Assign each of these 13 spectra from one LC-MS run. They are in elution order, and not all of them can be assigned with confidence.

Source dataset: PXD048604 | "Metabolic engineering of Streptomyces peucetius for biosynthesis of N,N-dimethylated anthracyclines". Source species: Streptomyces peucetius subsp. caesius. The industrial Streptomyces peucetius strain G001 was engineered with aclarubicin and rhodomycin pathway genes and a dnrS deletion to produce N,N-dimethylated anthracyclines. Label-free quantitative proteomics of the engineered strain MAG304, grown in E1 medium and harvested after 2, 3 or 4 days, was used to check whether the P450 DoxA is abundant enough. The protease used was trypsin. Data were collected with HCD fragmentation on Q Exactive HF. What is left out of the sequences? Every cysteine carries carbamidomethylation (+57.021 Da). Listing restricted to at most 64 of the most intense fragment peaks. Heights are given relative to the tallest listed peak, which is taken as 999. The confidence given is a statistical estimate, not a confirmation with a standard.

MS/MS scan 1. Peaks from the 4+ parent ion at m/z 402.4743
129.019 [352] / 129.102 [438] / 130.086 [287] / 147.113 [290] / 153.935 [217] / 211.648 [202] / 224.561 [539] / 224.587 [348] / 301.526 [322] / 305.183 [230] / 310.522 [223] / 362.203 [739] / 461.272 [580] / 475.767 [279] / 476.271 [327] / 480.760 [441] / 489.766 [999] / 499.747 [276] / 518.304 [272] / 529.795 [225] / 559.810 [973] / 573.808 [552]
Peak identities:
ion	m/z
y1	147.11
y3	305.18
y4	362.20
y5	461.27
b9(2+)	489.77
b11(2+)	573.81
y1-H2O	129.10
y1-NH3	130.09
b9-H2O(2+)	480.76
First choice: RISRPHGSSPAVGSAK - probable, 90%
Modifications: none
Formula: C67H115N25O21
Residues the ladder does not order: R1-S9, P10-A11, S14-A15

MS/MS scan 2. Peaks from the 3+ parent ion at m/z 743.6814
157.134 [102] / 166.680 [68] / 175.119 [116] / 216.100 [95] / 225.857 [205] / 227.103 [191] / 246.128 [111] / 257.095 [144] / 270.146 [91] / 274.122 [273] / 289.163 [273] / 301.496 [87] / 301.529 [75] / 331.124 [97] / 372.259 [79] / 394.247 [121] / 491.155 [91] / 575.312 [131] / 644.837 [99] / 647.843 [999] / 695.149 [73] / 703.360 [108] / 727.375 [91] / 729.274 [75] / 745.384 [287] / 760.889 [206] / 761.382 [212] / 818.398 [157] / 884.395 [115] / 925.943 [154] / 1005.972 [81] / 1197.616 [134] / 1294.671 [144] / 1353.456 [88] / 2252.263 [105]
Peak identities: no ion series assigned
First choice: no confident match

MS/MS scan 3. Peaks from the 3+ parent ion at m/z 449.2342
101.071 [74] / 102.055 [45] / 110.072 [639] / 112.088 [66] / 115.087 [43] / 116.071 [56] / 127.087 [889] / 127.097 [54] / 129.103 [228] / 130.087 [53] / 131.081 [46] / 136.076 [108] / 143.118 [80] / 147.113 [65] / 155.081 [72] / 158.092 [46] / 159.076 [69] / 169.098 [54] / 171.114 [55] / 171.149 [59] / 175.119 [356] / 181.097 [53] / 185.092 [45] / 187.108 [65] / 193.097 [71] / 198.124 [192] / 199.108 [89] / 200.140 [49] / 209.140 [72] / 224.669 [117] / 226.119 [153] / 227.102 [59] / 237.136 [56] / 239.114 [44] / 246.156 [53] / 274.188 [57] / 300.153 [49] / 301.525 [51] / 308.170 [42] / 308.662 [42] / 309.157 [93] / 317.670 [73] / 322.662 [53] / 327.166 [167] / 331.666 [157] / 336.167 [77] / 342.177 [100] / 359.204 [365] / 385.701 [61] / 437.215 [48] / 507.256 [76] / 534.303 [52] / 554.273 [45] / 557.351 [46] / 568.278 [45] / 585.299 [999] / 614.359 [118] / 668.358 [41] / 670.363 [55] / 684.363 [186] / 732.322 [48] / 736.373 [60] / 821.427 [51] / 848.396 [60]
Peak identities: no ion series assigned
First choice: unknown

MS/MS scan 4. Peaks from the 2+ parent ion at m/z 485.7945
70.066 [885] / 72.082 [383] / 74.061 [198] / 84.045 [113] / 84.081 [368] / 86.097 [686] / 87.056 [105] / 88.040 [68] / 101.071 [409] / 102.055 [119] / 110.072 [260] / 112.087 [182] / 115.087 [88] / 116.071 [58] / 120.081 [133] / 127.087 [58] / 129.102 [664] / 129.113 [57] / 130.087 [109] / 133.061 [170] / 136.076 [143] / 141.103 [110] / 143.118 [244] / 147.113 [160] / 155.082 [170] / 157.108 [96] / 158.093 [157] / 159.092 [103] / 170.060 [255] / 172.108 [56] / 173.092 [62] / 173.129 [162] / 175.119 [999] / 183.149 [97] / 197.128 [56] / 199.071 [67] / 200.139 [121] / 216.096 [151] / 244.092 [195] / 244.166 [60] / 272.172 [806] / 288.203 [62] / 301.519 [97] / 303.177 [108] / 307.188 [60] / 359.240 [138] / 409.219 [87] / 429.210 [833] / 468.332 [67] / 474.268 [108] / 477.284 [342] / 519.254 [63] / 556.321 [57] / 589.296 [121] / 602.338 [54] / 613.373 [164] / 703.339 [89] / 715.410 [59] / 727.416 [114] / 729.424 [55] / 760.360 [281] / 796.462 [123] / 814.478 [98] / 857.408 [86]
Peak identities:
ion	m/z
y1	175.12
y7	715.41
y8	814.48
b4	468.33
b8	796.46
y1-H2O	157.11
y1-NH3	158.09
a1	129.11
prec-NH3(2+)	477.28
V immonium	72.08
L/I immonium	86.10
D immonium	88.04
R-NH3 immonium	112.09
First choice: RVLVVGGDR - likely, 65%; anything else - unlikely, 35%

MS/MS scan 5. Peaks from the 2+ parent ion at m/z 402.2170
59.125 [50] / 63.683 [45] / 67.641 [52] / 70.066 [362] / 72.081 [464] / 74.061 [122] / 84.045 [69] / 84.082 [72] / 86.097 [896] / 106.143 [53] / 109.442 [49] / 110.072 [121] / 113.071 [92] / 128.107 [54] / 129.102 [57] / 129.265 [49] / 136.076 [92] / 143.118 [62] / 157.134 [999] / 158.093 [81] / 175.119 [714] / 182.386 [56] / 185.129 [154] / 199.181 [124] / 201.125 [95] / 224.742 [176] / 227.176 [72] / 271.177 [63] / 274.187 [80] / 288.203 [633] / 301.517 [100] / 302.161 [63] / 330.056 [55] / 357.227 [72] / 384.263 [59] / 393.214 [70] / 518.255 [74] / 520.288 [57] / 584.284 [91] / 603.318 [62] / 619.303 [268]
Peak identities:
ion	m/z
y1	175.12
y2	288.20
y4	518.26
y5	619.30
b2	185.13
y1-NH3	158.09
y2-NH3	271.18
a2	157.13
prec-H2O(2+)	393.21
T immonium	74.06
L/I immonium	86.10
First choice: AITDDLR - likely, 65%; anything else - unlikely, 35%

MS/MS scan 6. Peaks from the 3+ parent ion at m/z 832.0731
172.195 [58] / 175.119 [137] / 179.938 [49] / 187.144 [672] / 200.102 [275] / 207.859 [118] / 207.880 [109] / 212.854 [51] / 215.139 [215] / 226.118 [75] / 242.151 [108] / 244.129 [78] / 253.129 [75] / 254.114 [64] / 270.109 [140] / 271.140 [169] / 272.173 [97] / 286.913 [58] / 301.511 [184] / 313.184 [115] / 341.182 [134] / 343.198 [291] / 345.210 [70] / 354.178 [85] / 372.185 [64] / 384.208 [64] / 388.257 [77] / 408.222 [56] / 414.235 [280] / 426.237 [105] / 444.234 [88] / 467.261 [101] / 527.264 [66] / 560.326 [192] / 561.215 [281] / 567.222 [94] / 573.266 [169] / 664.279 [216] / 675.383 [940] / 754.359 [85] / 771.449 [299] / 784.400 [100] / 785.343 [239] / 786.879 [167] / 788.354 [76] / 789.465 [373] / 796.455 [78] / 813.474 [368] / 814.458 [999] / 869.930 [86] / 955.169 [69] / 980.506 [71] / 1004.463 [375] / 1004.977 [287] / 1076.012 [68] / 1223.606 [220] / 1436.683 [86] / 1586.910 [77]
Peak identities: no ion series assigned
First choice: no confident match

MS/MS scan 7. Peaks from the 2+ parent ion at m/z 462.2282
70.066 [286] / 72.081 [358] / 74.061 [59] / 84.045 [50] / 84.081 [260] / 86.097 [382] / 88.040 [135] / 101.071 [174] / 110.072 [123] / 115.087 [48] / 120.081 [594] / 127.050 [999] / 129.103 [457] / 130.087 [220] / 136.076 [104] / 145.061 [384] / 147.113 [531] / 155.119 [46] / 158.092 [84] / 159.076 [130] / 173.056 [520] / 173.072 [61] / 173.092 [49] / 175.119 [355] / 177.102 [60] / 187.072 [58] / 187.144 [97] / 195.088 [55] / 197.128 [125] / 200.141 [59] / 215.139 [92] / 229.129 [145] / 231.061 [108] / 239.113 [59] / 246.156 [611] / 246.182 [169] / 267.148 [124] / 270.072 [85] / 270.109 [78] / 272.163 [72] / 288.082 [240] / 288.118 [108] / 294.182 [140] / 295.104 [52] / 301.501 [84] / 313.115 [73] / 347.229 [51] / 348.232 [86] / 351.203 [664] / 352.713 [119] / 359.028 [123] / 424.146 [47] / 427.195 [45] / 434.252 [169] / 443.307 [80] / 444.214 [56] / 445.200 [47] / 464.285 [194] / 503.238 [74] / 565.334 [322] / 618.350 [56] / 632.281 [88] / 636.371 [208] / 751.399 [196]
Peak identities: no ion series assigned
First choice: no peptide assigned

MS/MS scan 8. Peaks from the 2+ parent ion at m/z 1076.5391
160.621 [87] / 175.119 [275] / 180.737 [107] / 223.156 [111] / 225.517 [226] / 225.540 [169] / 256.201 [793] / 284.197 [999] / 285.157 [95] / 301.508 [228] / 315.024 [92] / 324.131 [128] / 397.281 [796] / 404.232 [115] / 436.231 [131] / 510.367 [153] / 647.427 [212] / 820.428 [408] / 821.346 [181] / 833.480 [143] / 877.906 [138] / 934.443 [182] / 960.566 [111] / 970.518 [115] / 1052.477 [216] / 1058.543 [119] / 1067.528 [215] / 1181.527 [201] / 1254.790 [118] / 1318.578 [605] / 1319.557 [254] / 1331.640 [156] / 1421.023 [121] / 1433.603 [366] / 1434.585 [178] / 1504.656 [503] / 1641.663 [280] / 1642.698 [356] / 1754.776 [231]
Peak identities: no ion series assigned
First choice: no confident match

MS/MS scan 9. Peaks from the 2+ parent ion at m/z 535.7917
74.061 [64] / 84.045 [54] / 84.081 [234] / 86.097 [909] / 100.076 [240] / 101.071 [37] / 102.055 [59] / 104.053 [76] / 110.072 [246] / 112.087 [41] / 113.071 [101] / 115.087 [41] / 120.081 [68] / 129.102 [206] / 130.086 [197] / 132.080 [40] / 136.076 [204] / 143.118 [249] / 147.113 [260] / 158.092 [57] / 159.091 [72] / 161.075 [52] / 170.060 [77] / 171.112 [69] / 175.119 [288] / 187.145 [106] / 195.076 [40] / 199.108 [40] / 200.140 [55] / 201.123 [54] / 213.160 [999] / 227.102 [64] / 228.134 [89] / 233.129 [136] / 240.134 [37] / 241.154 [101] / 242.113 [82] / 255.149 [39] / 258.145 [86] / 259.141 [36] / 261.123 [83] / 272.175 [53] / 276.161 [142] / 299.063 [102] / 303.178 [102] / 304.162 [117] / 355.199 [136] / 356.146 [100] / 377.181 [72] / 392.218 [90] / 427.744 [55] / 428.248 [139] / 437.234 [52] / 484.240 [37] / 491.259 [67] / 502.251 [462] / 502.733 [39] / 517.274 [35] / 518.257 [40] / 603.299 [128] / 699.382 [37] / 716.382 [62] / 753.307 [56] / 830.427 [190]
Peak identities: no ion series assigned
First choice: unassigned

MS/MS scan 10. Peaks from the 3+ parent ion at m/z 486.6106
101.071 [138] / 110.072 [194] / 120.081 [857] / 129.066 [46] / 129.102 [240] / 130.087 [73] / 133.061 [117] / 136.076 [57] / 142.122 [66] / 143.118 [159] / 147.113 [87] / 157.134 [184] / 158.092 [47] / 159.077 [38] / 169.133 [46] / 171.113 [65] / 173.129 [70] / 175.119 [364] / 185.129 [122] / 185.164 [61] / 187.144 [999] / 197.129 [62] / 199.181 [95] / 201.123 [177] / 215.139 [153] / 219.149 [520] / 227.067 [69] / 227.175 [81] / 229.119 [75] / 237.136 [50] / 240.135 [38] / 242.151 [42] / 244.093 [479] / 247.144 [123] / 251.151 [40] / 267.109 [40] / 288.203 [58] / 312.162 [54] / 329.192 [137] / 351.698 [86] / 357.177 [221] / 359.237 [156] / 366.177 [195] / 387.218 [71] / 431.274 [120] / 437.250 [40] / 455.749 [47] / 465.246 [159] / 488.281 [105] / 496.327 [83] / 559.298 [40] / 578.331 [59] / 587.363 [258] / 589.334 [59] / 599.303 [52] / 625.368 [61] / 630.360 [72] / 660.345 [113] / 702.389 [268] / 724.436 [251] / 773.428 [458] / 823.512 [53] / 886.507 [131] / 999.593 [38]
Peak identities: no ion series assigned
First choice: no confident match

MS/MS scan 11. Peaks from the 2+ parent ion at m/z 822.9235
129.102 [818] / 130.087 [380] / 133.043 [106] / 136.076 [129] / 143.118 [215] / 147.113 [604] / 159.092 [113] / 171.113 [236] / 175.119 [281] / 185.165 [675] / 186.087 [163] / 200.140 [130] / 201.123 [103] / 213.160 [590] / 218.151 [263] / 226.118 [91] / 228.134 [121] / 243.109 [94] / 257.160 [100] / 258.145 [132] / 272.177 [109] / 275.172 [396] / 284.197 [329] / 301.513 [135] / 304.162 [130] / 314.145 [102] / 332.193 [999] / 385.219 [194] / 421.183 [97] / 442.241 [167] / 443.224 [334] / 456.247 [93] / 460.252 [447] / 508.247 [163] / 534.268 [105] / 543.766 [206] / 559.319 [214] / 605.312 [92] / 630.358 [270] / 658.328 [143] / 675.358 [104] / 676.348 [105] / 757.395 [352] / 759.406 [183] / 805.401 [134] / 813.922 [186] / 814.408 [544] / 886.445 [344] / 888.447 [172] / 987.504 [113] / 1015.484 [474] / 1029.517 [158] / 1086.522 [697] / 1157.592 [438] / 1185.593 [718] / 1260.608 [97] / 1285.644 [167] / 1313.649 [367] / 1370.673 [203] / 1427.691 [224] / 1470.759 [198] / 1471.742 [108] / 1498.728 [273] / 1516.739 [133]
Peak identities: no ion series assigned
First choice: no confident match

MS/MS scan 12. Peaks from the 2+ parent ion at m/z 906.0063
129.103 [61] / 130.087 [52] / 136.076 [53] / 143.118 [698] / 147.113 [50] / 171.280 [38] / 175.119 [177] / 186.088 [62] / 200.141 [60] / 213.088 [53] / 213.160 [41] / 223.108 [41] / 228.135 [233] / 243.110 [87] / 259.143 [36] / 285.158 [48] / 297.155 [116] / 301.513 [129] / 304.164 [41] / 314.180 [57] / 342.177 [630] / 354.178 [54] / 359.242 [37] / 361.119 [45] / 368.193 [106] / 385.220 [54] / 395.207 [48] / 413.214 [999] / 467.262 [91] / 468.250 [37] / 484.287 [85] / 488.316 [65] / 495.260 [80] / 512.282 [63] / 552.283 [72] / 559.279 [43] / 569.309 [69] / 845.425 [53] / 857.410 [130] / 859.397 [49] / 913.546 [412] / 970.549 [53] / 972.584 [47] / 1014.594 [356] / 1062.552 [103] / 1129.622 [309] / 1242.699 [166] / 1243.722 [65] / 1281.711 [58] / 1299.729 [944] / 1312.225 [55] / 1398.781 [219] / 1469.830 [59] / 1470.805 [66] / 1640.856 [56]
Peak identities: no ion series assigned
First choice: unidentified

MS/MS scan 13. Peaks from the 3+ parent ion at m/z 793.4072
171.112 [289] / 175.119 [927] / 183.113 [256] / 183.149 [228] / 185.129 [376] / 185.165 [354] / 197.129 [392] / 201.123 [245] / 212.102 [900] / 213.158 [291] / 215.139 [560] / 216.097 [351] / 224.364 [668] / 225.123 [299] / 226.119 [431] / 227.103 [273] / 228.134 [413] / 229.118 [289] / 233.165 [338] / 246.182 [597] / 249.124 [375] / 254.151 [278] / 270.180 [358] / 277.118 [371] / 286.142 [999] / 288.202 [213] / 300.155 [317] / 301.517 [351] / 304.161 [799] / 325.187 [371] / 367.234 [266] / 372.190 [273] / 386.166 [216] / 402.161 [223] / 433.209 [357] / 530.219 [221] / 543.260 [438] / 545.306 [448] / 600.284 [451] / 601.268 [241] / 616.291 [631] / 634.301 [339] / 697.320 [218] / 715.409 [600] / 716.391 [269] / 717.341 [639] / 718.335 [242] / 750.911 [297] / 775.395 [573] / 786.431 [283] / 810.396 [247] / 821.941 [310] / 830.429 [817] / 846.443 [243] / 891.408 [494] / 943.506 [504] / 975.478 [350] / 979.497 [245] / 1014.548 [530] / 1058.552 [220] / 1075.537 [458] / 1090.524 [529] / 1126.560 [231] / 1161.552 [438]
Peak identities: no ion series assigned
First choice: unknown